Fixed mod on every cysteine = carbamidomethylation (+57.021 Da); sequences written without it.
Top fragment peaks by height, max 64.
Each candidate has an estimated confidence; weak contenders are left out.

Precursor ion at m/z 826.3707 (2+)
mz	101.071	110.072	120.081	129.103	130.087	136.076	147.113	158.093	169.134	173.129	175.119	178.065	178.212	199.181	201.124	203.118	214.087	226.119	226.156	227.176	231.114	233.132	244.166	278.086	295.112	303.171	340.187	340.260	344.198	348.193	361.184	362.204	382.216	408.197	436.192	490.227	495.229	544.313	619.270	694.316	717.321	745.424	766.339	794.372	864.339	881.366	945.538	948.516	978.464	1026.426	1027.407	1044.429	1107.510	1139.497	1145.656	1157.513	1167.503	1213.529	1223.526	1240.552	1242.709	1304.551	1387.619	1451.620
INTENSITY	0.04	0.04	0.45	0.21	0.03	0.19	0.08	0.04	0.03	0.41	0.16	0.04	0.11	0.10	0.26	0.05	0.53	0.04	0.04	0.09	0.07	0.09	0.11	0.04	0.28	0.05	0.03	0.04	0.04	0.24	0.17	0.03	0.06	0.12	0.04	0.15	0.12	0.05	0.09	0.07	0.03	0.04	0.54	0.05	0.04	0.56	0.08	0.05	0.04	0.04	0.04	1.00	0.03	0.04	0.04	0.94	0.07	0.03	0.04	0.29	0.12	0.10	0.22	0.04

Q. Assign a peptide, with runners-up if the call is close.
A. SIFM(ox)LYDFEEGER
Certainty: 0.99

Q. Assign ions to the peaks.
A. y8 = 1044.429 | y9 = 1157.513 | y7 = 881.366 | y6 = 766.339 | immonium F = 120.081 | a2 = 173.129 | y10-64 = 1240.552 | int. FM(ox) = 295.112 | b2 = 201.124 | b3 = 348.193 | y11-64 = 1387.619 | immonium Y = 136.076 | y3 = 361.184 | y1 = 175.119 | y4 = 490.227 | int. IFM(ox) = 408.197 | b4 = 495.229 | y10 = 1304.551 | y5 = 619.270 | parent-64(2+) = 794.372 | b5-64 = 544.313 | y11 = 1451.620 | y8-18 = 1026.426 | y1-17 = 158.093 | y7-17 = 864.339 | y8-17 = 1027.407 | y9-18 = 1139.497

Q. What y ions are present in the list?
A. y1, y3, y4, y5, y6, y7, y8, y9, y10 and y11.

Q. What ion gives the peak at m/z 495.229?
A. Identity of m/z 495.229: b4 - the first 4 residues (SIFM), charge 1+.

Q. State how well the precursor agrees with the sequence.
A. Calc. m/z 826.3691, error +2.0 ppm.

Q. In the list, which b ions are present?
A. b2, b3 and b4.